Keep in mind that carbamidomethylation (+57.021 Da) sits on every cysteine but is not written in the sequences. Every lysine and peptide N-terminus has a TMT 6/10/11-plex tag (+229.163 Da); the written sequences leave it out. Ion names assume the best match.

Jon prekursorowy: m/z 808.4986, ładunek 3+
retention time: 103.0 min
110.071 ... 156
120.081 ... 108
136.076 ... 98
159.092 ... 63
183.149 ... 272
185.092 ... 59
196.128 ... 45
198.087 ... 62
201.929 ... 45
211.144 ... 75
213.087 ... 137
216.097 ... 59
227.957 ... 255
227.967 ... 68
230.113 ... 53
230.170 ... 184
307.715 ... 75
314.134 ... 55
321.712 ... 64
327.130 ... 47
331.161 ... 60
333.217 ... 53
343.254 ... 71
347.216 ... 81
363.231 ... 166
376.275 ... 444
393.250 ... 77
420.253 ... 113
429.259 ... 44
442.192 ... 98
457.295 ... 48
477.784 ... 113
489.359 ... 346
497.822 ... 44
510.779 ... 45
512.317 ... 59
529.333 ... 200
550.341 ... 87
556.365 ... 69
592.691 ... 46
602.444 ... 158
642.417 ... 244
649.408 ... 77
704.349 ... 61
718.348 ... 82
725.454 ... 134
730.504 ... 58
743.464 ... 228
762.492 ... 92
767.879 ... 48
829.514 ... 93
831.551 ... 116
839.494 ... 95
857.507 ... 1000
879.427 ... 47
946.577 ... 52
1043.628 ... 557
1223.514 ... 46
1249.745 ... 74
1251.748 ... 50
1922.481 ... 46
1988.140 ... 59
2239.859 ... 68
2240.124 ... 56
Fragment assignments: b5+ at 857.507, y7+ at 1043.628, y1+ at 376.275, y2+ at 489.359, internal PI-CO at 183.149, b3+ at 642.417, b4+ at 743.464, b2+ at 529.333, intact tag at 230.170, y3+ at 602.444, internal PD at 213.087, b4-H2O+ at 725.454, y5+ at 831.551, internal PDTQ at 442.192, b5-H2O+ at 839.494, a5+ at 829.514, internal PI at 211.144, b9-H2O+ at 1249.745, b1+ at 343.254, Imm-W at 159.092, internal TN-H2O at 198.087, internal PD-CO at 185.092, internal TN at 216.097, y4+ at 730.504, internal PDT at 314.134, internal TQ at 230.113, y6+ at 946.577
Rank 1: IWLTNPILSIPDTQLLK
Probability correct: 90%
Other contenders: none
Modified residues: only the fixed ones
Chemical formula: C109[13C]8H193N23[15N]2O29
Cleavages seen: 12 of 16
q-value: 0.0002
Protein: Glutamate synthase [NADH] (Glts, M9NFH8)
Species: Drosophila melanogaster

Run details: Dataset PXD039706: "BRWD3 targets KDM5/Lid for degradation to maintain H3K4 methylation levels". The sample was obtained from Drosophila melanogaster. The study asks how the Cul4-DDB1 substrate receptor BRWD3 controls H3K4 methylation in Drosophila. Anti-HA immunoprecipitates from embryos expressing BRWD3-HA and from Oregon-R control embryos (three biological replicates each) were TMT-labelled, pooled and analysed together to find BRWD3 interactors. Sample conditions: material: embryos; time: 18-24 h after egg laying; extract: anti-HA immunoprecipitation; mixed conditions: BRWD3-HA IP and Oregon-R control IP, 3 replicates each. Proteolysis: trypsin. Which instrument and fragmentation? Orbitrap Fusion and HCD.